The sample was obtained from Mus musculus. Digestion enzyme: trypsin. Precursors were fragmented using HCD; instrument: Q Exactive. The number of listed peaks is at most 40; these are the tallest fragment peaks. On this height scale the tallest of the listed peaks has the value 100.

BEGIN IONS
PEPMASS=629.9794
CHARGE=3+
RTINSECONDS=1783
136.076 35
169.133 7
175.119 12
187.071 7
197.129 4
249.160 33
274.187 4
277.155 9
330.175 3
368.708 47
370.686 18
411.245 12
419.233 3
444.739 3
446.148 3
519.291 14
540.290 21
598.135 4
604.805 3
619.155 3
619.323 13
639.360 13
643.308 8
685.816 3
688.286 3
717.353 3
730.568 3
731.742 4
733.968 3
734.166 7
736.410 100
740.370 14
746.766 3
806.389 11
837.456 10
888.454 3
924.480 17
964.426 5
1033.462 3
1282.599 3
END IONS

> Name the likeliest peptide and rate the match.
#1 YLK(gg)SGDGESTPVEHVR (99%)

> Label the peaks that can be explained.
136.076 immonium Y
169.133 int(PV-CO)
175.119 y1
187.071 int(GE)
197.129 int(PV)
249.160 a2
274.187 y2
277.155 b2
330.175 int(K(gg)S)
368.708 y6++
411.245 y3
419.233 y7++
519.291 b3
540.290 y4
639.360 y5
736.410 y6
806.389 y14++
837.456 y7
924.480 y8
964.426 b8
1033.462 b9-H2O
1282.599 y12

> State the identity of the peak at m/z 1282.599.
The peak at m/z 1282.599 is assigned to y12, which represents the last 12 residues (GDGESTPVEHVR), charge 1+.

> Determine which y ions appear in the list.
y1, y2, y3, y4, y5, y6, y7, y8, y12 and y14.

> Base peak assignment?
The ion y6 gives the peak at m/z 736.410; it corresponds to the last 6 residues (PVEHVR), charge 1+.

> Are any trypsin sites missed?
None present.